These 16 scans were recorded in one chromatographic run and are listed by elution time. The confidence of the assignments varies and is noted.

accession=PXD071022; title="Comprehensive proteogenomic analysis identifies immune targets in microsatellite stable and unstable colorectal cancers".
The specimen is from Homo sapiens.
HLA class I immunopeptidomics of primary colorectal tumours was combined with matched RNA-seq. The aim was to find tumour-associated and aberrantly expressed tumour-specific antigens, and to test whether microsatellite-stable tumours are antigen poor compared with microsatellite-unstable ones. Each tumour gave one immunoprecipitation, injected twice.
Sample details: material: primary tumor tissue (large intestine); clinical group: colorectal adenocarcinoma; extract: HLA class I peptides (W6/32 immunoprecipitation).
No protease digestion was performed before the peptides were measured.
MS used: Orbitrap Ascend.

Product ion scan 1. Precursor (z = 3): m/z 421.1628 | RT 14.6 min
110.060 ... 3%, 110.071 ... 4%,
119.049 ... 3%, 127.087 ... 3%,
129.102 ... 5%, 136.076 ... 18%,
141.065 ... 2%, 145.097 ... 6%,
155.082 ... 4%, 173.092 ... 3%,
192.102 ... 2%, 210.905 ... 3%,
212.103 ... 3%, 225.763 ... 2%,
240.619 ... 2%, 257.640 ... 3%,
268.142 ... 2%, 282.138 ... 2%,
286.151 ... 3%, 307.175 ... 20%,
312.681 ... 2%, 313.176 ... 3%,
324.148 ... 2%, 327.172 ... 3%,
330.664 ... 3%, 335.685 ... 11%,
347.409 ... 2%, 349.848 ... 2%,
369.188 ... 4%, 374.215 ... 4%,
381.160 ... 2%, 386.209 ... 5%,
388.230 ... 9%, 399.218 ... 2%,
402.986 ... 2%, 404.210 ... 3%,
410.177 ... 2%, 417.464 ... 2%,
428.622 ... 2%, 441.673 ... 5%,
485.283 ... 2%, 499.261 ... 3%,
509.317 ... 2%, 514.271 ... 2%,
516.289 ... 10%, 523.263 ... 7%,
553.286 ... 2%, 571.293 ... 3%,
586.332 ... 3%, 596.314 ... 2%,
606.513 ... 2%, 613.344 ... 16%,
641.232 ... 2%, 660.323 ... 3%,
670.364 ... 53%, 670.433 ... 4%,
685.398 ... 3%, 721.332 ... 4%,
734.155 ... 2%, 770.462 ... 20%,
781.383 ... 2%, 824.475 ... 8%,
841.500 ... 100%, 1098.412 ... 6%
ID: no peptide assigned
Precursor neutral mass: 1260.467 Da

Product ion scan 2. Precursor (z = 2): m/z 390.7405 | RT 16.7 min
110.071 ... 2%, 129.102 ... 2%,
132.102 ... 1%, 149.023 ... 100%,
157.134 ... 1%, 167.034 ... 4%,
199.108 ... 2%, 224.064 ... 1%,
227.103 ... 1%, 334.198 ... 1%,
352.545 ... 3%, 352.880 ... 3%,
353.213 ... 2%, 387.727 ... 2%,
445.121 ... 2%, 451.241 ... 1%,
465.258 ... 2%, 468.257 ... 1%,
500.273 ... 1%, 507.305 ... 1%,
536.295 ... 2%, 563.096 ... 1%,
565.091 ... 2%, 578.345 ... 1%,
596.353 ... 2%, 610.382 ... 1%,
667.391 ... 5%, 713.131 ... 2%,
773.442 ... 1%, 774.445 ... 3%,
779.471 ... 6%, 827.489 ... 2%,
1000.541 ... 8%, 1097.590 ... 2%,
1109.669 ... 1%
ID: IAKHGAAL - 0.70 / LAKGHIAA - 0.20
Different peptides fit this precursor.
Precursor neutral mass: 779.466 Da
Assignments (best match): {"132.102": "y1+", "468.257": "y5+", "596.353": "y6+", "667.391": "y7+", "334.198": "y7++", "507.305": "b5+", "578.345": "b6+", "157.134": "a2+", "110.071": "imm(H)"}

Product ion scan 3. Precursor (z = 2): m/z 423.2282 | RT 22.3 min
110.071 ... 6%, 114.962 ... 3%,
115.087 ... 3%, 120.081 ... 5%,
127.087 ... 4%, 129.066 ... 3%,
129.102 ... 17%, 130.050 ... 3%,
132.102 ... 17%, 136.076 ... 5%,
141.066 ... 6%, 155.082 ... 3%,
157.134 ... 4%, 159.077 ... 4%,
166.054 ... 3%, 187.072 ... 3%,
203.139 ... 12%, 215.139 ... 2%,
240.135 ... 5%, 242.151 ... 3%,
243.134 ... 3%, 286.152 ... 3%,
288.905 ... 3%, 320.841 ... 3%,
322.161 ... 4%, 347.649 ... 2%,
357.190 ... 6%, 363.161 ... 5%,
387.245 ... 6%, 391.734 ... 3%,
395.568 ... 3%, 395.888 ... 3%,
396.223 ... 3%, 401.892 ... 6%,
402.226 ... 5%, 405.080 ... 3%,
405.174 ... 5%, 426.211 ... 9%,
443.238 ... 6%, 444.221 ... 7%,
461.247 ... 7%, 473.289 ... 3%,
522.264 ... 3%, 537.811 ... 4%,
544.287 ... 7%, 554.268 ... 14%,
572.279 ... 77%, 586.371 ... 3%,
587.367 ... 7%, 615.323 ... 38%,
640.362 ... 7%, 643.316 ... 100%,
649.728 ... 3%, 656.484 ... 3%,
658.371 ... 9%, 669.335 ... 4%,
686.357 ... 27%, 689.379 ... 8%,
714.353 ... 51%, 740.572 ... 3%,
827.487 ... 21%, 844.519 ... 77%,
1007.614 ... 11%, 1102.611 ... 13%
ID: REASQAAL - 0.95
Calculated mass: 844.4403 Da
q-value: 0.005
From protein: Cocaine esterase (CES2, O00748)
Protein positions: 365-372
Precursor neutral mass: 844.442 Da
Assignments: {"132.102": "y1+", "203.139": "y2+", "286.152": "b2+", "357.190": "b3+", "444.221": "b4+", "572.279": "b5+", "643.316": "b6+", "322.161": "b6++", "714.353": "b7+", "426.211": "b4-H2O+", "554.268": "b5-H2O+", "544.287": "a5+", "615.323": "a6+", "686.357": "a7+", "141.066": "internal AS-H2O", "159.077": "internal AS"}

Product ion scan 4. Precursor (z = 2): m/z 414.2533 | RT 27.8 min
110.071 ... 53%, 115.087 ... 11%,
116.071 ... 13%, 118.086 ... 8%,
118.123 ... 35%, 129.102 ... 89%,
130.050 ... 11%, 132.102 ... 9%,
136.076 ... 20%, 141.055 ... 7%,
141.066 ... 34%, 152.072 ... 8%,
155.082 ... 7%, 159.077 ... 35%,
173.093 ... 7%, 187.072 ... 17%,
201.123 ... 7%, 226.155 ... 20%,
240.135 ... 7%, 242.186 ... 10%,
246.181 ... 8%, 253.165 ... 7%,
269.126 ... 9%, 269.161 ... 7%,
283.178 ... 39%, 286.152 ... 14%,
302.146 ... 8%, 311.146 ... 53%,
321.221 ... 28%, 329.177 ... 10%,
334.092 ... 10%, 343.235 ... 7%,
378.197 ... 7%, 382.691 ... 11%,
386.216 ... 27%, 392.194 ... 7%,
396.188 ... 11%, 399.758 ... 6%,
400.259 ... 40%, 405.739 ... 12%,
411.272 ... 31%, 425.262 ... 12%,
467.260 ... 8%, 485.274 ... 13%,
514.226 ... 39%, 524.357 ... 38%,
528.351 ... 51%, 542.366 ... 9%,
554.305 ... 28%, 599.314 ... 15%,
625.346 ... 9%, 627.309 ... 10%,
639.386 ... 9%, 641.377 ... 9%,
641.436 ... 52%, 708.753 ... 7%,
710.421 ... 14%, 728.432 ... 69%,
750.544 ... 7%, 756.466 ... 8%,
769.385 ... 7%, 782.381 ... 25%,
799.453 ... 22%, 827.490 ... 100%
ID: ADIKGPKV - 0.75 / GELKGPKV - 0.25
Different peptides fit this precursor.
Precursor neutral mass: 826.492 Da
Assignments (best match): {"118.086": "y1+", "246.181": "y2+", "343.235": "y3+", "400.259": "y4+", "528.351": "y5+", "641.436": "y6+", "321.221": "y6++", "756.466": "y7+", "187.072": "b2+", "485.274": "b5+", "710.421": "b7+", "467.260": "b5-H2O+", "159.077": "a2+", "405.739": "prec-NH3++", "283.178": "internal KGP", "411.272": "internal KGPK"}

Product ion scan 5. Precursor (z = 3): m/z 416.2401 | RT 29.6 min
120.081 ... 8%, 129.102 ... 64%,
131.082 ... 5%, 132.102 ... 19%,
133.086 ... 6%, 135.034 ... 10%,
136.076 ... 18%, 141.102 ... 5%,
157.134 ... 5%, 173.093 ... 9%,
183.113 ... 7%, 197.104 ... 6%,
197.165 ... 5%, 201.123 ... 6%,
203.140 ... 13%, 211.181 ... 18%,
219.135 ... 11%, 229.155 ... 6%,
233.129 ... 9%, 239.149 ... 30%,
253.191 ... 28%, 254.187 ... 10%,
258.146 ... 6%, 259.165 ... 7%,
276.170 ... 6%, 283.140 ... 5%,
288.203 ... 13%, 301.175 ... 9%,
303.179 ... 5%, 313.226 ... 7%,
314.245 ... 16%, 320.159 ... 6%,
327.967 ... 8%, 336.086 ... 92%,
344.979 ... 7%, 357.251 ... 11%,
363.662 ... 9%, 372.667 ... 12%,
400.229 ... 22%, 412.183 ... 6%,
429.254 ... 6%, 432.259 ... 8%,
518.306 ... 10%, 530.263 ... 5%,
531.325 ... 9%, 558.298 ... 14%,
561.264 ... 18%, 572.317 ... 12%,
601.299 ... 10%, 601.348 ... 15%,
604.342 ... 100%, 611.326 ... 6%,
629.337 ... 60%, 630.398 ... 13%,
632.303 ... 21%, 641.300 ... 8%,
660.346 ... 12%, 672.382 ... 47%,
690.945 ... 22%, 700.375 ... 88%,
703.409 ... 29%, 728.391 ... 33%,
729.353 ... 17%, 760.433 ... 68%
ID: no confident match
Precursor neutral mass: 1245.698 Da

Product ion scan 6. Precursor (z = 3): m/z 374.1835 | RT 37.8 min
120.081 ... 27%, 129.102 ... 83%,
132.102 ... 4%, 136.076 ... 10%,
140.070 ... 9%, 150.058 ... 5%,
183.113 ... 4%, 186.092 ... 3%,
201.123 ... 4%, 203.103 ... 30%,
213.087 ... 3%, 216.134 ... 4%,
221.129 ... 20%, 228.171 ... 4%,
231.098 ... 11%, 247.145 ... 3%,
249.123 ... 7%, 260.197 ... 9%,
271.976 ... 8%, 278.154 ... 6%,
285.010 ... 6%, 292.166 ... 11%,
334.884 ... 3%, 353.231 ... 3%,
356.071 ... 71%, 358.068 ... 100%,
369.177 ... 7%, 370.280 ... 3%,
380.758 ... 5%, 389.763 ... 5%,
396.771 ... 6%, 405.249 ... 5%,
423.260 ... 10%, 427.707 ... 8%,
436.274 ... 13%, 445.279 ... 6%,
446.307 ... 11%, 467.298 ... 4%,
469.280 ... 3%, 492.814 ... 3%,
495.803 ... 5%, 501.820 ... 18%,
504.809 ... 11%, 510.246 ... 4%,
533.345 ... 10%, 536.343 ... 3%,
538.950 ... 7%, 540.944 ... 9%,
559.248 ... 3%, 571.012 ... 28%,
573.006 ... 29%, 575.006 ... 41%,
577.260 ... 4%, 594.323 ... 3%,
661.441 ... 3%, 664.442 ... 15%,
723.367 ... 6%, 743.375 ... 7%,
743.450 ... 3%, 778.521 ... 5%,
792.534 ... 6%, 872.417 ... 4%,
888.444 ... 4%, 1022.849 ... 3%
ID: TFESKSYKM - 0.85
Calculated mass: 1119.5270 Da
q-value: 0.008
From protein: Fibrinogen alpha chain (FGA, P02671)
Protein positions: 595-603
Precursor neutral mass: 1119.529 Da
Assignments: {"150.058": "y1+", "278.154": "y2+", "743.375": "y6+", "872.417": "y7+", "510.246": "y8++", "249.123": "b2+", "427.707": "y7-H2O++", "221.129": "a2+", "120.081": "imm(F)", "136.076": "imm(Y)"}
Probable co-eluting peptide: TEVKKIYKL, 3+, precursor 374.57. Ions: y1+ 132.102, b2+ 231.098, y2+ 260.197, y3+ 423.260, y4+ 536.343, y5+ 664.442, y6+ 792.534

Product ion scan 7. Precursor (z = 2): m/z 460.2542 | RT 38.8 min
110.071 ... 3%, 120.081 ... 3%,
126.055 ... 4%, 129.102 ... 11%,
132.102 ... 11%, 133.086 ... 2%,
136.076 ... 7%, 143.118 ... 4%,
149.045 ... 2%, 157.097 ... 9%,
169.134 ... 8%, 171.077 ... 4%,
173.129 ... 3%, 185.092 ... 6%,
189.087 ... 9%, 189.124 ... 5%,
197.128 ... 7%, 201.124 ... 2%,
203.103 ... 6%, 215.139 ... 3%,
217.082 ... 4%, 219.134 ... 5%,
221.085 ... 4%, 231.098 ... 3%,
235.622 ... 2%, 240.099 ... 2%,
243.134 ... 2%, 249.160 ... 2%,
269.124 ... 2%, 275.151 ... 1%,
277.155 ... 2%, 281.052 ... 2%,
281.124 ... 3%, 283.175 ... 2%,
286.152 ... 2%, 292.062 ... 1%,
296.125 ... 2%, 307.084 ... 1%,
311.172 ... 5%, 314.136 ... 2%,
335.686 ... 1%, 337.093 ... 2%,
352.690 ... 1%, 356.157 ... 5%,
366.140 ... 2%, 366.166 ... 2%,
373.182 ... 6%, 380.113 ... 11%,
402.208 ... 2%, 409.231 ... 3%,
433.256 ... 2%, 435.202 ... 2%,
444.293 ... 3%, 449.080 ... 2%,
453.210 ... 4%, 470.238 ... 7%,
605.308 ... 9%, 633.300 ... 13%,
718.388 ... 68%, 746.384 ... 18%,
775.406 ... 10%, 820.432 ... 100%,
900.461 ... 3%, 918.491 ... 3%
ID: no peptide assigned
Precursor neutral mass: 918.494 Da

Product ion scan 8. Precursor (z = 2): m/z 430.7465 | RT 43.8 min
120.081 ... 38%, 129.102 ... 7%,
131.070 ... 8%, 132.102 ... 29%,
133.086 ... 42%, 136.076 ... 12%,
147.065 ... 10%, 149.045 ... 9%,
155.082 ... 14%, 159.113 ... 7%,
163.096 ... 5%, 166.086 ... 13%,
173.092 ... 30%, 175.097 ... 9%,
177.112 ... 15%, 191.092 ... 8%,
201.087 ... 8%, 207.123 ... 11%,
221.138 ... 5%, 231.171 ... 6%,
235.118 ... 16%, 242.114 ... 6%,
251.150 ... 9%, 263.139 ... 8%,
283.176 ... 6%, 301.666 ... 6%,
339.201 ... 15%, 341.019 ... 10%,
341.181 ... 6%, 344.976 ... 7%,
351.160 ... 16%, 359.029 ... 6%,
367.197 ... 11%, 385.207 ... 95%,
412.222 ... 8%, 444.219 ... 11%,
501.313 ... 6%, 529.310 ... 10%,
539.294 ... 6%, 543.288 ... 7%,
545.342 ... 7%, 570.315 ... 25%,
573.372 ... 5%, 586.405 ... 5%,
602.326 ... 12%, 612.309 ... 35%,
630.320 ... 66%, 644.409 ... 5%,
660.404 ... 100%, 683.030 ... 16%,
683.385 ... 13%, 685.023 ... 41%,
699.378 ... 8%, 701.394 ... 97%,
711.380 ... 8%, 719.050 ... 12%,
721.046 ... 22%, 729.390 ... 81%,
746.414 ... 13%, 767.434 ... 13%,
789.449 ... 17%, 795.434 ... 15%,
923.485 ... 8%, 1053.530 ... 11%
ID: AESRVSVL - 0.99
Calculated mass: 859.4763 Da
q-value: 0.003
From protein: E3 ubiquitin-protein ligase BRE1A (RNF20, Q5VTR2)
Protein positions: 260-267
Precursor neutral mass: 859.478 Da
Assignments: {"132.102": "y1+", "231.171": "y2+", "573.372": "y5+", "660.404": "y6+", "789.449": "y7+", "201.087": "b2+", "444.219": "b4+", "543.288": "b5+", "630.320": "b6+", "729.390": "b7+", "612.309": "b6-H2O+", "711.380": "b7-H2O+", "173.092": "a2+", "602.326": "a6+", "701.394": "a7+"}

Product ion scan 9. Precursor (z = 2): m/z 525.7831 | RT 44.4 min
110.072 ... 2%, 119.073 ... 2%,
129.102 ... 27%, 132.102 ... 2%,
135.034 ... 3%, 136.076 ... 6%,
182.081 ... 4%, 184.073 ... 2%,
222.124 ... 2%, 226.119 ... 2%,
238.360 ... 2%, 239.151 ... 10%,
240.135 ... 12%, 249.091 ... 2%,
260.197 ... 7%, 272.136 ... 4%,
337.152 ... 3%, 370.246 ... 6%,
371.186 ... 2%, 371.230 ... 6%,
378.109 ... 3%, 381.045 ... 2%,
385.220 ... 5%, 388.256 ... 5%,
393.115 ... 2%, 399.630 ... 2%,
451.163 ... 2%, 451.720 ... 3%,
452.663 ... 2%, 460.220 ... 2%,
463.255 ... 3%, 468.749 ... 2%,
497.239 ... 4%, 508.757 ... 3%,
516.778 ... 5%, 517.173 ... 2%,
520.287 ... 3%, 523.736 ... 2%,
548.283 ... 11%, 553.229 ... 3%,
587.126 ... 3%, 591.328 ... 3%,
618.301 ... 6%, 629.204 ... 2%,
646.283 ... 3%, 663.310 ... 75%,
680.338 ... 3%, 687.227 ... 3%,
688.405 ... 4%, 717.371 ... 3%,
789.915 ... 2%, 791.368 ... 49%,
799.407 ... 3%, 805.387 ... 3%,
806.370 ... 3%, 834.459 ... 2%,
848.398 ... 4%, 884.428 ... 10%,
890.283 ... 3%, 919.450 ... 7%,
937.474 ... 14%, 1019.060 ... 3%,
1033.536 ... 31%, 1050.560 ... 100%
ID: RDIYDQKL - 0.95
Calculated mass: 1049.5506 Da
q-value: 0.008
From protein: Calponin-3 (CNN3, Q15417)
Protein positions: 226-233
Precursor neutral mass: 1049.552 Da
Assignments: {"132.102": "y1+", "260.197": "y2+", "388.256": "y3+", "272.136": "b2+", "385.220": "b3+", "548.283": "b4+", "663.310": "b5+", "791.368": "b6+", "370.246": "y3-H2O+", "371.230": "y3-NH3+", "646.283": "b5-NH3+", "451.720": "b7-NH3++", "520.287": "a4+", "516.778": "prec-H2O++", "1050.560": "prec+", "136.076": "imm(Y)"}

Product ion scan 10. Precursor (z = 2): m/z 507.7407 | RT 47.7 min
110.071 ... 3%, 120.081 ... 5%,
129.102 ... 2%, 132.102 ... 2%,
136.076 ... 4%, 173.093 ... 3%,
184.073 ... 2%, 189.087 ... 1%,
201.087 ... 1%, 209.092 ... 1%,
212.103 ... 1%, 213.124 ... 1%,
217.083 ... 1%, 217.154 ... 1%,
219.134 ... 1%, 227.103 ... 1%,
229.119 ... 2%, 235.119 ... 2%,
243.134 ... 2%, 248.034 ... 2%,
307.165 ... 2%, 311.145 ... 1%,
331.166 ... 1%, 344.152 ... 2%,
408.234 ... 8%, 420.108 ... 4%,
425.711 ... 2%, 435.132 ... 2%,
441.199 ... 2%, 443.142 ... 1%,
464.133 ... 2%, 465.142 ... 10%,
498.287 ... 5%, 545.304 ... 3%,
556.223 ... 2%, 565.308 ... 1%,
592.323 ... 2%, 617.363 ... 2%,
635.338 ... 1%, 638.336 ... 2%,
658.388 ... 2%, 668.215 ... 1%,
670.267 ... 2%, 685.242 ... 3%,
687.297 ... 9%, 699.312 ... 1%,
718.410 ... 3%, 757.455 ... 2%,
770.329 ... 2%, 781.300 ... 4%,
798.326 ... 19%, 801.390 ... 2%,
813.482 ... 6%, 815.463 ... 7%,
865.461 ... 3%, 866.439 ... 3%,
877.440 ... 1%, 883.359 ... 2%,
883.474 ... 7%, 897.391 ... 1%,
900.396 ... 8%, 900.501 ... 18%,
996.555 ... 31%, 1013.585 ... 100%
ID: IPDDDNQVV - 0.85
Calculated mass: 1013.4666 Da
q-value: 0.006
From protein: Laminin subunit beta-1 (LAMB1, P07942)
Protein positions: 647-655
Precursor neutral mass: 1013.467 Da
Assignments: {"217.154": "y2+", "441.199": "b4+", "556.223": "b5+", "670.267": "b6+", "798.326": "b7+", "897.391": "b8+", "781.300": "b7-NH3+", "770.329": "a7+"}

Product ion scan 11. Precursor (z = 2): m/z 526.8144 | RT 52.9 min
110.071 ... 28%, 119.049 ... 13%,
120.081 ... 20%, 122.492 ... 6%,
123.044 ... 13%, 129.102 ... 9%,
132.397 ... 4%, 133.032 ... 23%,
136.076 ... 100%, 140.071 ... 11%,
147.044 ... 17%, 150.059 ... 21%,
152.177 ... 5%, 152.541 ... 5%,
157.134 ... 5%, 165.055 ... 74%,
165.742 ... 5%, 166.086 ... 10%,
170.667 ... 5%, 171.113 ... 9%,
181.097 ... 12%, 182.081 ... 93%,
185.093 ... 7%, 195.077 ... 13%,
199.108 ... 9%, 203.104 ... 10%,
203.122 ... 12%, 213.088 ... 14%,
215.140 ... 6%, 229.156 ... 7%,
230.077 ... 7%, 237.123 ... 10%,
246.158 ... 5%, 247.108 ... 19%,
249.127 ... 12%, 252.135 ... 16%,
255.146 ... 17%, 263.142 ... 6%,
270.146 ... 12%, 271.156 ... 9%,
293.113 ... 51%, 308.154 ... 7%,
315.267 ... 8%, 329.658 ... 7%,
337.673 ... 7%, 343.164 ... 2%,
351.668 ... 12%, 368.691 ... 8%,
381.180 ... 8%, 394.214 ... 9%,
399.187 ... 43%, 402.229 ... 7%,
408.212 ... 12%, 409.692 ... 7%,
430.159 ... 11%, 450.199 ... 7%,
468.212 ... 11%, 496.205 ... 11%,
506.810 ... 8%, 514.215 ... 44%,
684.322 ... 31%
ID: unidentified
Precursor neutral mass: 1051.614 Da

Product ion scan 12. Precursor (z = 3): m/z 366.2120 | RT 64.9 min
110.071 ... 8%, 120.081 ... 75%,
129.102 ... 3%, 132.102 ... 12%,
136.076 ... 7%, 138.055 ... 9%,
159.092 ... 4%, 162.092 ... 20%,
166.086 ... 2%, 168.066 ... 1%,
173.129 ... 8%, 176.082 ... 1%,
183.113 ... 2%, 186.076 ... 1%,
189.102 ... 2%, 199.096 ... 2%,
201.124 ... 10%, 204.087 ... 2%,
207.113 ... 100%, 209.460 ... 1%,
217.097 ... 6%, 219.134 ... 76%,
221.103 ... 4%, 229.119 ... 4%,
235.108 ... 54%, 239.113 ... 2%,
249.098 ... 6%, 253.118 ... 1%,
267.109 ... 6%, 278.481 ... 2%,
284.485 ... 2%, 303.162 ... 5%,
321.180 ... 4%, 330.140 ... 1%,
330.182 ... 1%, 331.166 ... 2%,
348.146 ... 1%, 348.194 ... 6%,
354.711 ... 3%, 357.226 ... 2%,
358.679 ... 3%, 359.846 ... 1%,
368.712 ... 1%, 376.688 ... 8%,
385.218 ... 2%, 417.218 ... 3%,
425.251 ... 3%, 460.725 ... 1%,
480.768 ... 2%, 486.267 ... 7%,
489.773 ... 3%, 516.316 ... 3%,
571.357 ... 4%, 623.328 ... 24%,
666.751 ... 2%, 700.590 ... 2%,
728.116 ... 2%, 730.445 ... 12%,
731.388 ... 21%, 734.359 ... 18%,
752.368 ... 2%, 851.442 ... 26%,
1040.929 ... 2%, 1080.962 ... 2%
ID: no confident match
Precursor neutral mass: 1095.614 Da

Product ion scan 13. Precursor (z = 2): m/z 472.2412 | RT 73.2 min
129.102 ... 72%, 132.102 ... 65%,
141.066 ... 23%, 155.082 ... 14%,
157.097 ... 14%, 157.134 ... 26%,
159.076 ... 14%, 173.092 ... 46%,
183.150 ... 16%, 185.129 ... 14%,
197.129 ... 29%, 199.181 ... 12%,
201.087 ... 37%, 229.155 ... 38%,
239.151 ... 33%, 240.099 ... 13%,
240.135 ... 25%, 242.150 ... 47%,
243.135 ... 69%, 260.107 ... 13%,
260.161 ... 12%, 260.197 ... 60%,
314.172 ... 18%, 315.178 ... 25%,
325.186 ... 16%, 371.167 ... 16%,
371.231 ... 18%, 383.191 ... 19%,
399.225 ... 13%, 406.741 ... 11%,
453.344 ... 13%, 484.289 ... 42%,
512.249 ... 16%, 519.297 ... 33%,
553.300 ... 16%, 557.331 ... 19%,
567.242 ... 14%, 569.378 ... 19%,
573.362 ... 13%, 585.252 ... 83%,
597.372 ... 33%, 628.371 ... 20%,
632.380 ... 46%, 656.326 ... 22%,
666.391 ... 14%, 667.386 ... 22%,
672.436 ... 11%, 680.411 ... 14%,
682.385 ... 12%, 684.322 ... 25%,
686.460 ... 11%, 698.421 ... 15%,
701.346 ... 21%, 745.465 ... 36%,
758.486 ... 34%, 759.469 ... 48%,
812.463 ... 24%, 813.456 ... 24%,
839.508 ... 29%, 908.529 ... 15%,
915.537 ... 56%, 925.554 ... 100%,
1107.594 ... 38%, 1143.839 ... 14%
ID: SPIGDDVQL - 0.80
Precursor neutral mass: 942.468 Da
Assignments: {"132.102": "y1+", "260.161": "y2+", "585.252": "b6+", "684.322": "b7+", "242.150": "y2-H2O+", "243.135": "y2-NH3+", "567.242": "b6-H2O+", "157.097": "a2+", "656.326": "a7+"}

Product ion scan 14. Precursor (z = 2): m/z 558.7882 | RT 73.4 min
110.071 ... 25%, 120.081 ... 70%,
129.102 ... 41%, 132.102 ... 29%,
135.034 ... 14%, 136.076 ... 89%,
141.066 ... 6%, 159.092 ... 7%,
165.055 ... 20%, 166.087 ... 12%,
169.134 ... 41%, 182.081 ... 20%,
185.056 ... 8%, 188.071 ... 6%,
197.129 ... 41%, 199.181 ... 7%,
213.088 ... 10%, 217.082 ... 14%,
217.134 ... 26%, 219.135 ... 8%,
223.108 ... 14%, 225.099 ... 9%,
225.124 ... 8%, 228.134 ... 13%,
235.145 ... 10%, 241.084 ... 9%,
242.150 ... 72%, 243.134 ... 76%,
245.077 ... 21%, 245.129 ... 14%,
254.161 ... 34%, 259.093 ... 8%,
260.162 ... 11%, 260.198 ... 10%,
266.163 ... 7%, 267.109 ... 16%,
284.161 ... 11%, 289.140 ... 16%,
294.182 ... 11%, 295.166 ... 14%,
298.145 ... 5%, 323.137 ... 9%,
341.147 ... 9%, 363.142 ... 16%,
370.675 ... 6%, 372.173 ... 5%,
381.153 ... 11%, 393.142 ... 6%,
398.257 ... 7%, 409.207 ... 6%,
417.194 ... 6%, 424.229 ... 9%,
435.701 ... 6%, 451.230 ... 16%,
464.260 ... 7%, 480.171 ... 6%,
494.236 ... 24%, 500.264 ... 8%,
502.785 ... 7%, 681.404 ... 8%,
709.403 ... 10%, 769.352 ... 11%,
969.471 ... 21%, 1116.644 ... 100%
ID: no confident match
Precursor neutral mass: 1115.562 Da

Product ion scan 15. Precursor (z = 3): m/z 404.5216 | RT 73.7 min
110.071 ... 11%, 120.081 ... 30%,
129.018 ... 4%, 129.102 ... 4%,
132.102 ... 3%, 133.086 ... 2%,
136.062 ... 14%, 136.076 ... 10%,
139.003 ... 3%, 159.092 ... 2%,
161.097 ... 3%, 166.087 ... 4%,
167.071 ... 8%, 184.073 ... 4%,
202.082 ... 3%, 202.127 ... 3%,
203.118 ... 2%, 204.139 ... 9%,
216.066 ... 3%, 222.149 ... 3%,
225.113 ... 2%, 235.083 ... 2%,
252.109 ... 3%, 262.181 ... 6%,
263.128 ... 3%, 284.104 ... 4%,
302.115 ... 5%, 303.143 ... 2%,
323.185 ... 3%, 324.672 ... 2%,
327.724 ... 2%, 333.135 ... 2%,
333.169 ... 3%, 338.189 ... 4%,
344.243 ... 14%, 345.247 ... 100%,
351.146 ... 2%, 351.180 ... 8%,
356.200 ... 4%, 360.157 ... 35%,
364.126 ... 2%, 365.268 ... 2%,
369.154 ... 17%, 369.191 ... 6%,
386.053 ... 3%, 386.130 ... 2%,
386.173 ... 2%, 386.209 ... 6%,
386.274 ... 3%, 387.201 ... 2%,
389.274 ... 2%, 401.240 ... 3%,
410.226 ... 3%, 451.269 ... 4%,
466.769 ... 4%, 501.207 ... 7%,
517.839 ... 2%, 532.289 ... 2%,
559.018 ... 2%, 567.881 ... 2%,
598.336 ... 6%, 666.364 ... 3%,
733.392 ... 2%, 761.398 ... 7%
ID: unidentified
Precursor neutral mass: 1210.543 Da

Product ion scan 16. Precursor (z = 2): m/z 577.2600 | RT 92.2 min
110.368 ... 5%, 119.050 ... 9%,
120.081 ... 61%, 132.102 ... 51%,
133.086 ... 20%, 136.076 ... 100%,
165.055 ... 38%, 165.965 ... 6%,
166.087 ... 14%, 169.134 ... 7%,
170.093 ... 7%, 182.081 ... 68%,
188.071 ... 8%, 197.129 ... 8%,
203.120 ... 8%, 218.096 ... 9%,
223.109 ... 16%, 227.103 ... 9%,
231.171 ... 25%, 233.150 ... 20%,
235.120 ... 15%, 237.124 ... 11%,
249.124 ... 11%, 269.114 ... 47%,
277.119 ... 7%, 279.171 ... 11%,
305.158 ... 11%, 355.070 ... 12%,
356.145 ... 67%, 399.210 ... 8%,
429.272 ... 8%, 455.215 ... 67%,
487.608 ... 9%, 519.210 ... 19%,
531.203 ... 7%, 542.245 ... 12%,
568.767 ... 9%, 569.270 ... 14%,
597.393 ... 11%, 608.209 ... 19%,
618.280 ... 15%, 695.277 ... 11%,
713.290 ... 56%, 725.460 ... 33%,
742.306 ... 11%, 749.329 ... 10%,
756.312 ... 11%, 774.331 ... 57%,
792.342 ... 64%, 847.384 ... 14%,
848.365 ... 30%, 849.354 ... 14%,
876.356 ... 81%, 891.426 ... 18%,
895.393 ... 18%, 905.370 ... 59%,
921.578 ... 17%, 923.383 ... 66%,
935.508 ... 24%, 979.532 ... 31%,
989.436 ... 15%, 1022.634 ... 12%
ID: unidentified
Precursor neutral mass: 1152.505 Da